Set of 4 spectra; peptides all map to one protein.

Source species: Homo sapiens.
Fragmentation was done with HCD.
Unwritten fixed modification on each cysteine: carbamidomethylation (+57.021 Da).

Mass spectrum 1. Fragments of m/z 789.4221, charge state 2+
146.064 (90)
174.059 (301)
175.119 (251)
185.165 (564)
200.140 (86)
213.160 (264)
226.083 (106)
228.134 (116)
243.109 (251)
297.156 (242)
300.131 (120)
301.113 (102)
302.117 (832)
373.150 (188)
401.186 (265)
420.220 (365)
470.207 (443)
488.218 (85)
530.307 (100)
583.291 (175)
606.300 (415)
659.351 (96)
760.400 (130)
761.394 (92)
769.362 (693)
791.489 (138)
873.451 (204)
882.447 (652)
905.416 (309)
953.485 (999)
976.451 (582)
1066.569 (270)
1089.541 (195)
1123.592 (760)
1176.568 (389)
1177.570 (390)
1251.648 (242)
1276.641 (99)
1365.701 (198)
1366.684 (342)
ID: VINQGLALYWGTSR
Reliability: strong
Could also be: none close
Marked peaks:
146.064 (90) <none>
174.059 (301) <none>
175.119 (251) <y1>
185.165 (564) <a2>
200.140 (86) <internal IN-CO>
213.160 (264) <b2>
226.083 (106) <none>
228.134 (116) <internal IN>
243.109 (251) <internal NQ>
297.156 (242) <none>
300.131 (120) <internal NQG>
301.113 (102) <none>
302.117 (832) <none>
373.150 (188) <none>
401.186 (265) <none>
420.220 (365) <y4>
470.207 (443) <none>
488.218 (85) <none>
530.307 (100) <none>
583.291 (175) <none>
606.300 (415) <y5>
659.351 (96) <none>
760.400 (130) <none>
761.394 (92) <none>
769.362 (693) <y6>
791.489 (138) <none>
873.451 (204) <none>
882.447 (652) <y7>
905.416 (309) <none>
953.485 (999) <y8>
976.451 (582) <none>
1066.569 (270) <y9>
1089.541 (195) <none>
1123.592 (760) <y10>
1176.568 (389) <none>
1177.570 (390) <none>
1251.648 (242) <y11>
1276.641 (99) <none>
1365.701 (198) <y12>
1366.684 (342) <none>

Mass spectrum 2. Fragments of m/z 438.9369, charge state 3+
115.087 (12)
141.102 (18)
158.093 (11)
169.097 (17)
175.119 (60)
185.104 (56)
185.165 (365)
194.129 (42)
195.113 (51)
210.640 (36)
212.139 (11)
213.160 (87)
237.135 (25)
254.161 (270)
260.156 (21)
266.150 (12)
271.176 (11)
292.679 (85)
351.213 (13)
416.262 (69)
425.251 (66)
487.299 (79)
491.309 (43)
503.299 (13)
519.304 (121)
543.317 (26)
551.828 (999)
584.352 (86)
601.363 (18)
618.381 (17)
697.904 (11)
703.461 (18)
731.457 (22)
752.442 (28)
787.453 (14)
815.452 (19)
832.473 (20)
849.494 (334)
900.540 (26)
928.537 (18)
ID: LVPRPPAPAGALR
Reliability: very strong
Could also be: none close
Marked peaks:
115.087 (12) <none>
141.102 (18) <internal PA-CO>
158.093 (11) <y1-NH3>
169.097 (17) <internal PA>
175.119 (60) <y1>
185.104 (56) <none>
185.165 (365) <a2>
194.129 (42) <none>
195.113 (51) <internal PP>
210.640 (36) <none>
212.139 (11) <none>
213.160 (87) <b2>
237.135 (25) <none>
254.161 (270) <internal PR>
260.156 (21) <none>
266.150 (12) <internal PPA>
271.176 (11) <y2-NH3>
292.679 (85) <y6^2>
351.213 (13) <internal PRP>
416.262 (69) <y4>
425.251 (66) <y9^2>
487.299 (79) <y5>
491.309 (43) <none>
503.299 (13) <y10^2>
519.304 (121) <internal PRPPA>
543.317 (26) <y11-NH3^2>
551.828 (999) <y11^2>
584.352 (86) <y6>
601.363 (18) <y12^2>
618.381 (17) <none>
697.904 (11) <none>
703.461 (18) <a7>
731.457 (22) <b7>
752.442 (28) <y8>
787.453 (14) <none>
815.452 (19) <none>
832.473 (20) <y9-NH3>
849.494 (334) <y9>
900.540 (26) <none>
928.537 (18) <none>

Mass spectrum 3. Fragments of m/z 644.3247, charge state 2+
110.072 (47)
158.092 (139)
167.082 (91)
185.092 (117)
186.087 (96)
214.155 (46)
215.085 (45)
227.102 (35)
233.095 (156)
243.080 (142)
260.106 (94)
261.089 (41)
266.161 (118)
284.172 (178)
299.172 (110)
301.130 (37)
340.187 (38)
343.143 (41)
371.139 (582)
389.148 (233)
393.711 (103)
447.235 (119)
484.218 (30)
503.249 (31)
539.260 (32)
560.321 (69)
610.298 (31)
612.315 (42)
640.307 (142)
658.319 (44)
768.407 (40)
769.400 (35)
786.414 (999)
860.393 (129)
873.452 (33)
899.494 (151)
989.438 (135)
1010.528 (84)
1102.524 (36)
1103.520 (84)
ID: EMQLPELYHK
Reliability: very strong
Could also be: none close
Marked peaks:
110.072 (47) <imm H>
158.092 (139) <none>
167.082 (91) <none>
185.092 (117) <none>
186.087 (96) <none>
214.155 (46) <none>
215.085 (45) <none>
227.102 (35) <internal PE>
233.095 (156) <a2>
243.080 (142) <b2-H2O>
260.106 (94) <internal MQ>
261.089 (41) <b2>
266.161 (118) <y2-H2O>
284.172 (178) <y2>
299.172 (110) <none>
301.130 (37) <internal YH>
340.187 (38) <internal LPE>
343.143 (41) <none>
371.139 (582) <b3-H2O>
389.148 (233) <b3>
393.711 (103) <y6^2>
447.235 (119) <y3>
484.218 (30) <b4-H2O>
503.249 (31) <internal PELY>
539.260 (32) <none>
560.321 (69) <y4>
610.298 (31) <none>
612.315 (42) <none>
640.307 (142) <internal PELYH>
658.319 (44) <none>
768.407 (40) <y6-H2O>
769.400 (35) <none>
786.414 (999) <y6>
860.393 (129) <none>
873.452 (33) <none>
899.494 (151) <y7>
989.438 (135) <none>
1010.528 (84) <y8-NH3>
1102.524 (36) <none>
1103.520 (84) <none>

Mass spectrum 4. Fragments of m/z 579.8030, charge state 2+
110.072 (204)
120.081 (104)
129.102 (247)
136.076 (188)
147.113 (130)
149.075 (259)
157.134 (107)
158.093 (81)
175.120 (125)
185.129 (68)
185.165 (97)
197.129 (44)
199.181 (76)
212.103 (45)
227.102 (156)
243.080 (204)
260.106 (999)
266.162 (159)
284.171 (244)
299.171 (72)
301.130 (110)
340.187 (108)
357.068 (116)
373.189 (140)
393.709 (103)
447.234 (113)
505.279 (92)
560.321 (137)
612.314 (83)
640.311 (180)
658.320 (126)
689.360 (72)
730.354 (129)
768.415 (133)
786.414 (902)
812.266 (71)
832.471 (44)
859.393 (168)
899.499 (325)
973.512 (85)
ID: MQLPELYHK
Reliability: very strong
Could also be: none close
Marked peaks:
110.072 (204) <imm H>
120.081 (104) <none>
129.102 (247) <y1-H2O>
136.076 (188) <imm Y>
147.113 (130) <y1>
149.075 (259) <none>
157.134 (107) <none>
158.093 (81) <none>
175.120 (125) <none>
185.129 (68) <none>
185.165 (97) <none>
197.129 (44) <none>
199.181 (76) <none>
212.103 (45) <none>
227.102 (156) <internal PE>
243.080 (204) <b2-NH3>
260.106 (999) <b2>
266.162 (159) <y2-H2O>
284.171 (244) <y2>
299.171 (72) <none>
301.130 (110) <internal YH>
340.187 (108) <internal LPE>
357.068 (116) <none>
373.189 (140) <b3>
393.709 (103) <y6^2>
447.234 (113) <y3>
505.279 (92) <y8-H2O^2>
560.321 (137) <y4>
612.314 (83) <none>
640.311 (180) <internal PELYH>
658.320 (126) <none>
689.360 (72) <y5>
730.354 (129) <none>
768.415 (133) <none>
786.414 (902) <y6>
812.266 (71) <none>
832.471 (44) <none>
859.393 (168) <none>
899.499 (325) <y7>
973.512 (85) <none>

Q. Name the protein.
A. Voltage-gated potassium channel subunit beta-3 (KCNAB3, O43448).

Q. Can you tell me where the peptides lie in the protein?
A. LVPRPPAPAGALR (57-69), VINQGLALYWGTSR (217-230), EMQLPELYHK (267-276), MQLPELYHK (268-276).

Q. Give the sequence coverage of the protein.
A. 37 of the 404 residues, or 9%.